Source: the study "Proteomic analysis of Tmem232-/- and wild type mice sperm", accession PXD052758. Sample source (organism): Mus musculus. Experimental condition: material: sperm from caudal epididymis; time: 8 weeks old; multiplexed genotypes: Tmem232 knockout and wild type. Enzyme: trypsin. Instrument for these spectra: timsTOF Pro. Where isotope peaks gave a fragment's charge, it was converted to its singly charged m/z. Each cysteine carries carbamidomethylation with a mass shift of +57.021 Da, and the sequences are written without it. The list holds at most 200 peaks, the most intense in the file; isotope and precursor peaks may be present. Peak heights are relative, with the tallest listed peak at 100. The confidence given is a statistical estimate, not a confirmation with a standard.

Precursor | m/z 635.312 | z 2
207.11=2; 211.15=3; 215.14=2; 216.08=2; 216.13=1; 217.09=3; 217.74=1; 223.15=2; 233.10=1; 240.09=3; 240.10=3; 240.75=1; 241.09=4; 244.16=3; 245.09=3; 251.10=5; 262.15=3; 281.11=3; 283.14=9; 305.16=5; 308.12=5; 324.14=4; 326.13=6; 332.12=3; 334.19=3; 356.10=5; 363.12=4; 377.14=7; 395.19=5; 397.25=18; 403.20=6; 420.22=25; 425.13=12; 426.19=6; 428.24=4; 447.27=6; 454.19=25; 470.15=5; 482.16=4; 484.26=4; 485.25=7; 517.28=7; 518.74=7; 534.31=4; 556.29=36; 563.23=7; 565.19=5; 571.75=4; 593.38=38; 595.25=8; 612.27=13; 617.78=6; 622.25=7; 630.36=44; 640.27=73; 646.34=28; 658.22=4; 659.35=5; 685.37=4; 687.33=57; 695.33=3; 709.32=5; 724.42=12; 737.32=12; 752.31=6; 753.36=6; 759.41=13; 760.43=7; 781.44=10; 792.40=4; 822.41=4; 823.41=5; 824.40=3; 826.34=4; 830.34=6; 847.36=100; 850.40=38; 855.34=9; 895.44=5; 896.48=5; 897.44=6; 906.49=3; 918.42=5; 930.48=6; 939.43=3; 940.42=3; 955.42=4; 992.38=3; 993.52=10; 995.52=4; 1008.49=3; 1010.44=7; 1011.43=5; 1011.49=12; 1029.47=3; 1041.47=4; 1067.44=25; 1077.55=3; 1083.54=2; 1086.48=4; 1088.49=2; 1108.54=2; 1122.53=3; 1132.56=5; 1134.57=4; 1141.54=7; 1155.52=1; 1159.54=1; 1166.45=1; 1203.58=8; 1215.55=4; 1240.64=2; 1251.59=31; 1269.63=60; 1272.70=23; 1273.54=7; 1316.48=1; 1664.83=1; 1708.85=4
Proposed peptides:
  HGMGAWPIWSK, 99%
Intensity explained: 25% | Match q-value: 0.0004 | From protein: Lysozyme-like protein 4 (Lyzl4, Q9D925) | Protein's organism: Mus musculus | Measured neutral mass: 1268.609 Da | Order not shown by the fragments: G2-M3, G4-A5, S10-K11
Annotated peaks:
| m/z | ion |
|---|---|
| 216.13 | y2-H2O |
| 308.12 | b3-H2O |
| 326.13 | b3 |
| 403.20 | y3-NH3 |
| 420.22 | y3 |
| 426.19 | a5 |
| 454.19 | b5 |
| 518.74 | b9^2 |
| 612.27 | a6 |
| 622.25 | b6-H2O |
| 630.36 | y5 |
| 640.27 | b6 |
| 709.32 | a7 |
| 737.32 | b7 |
| 822.41 | a8 |
| 850.40 | b8 |
| 1132.56 | y10 |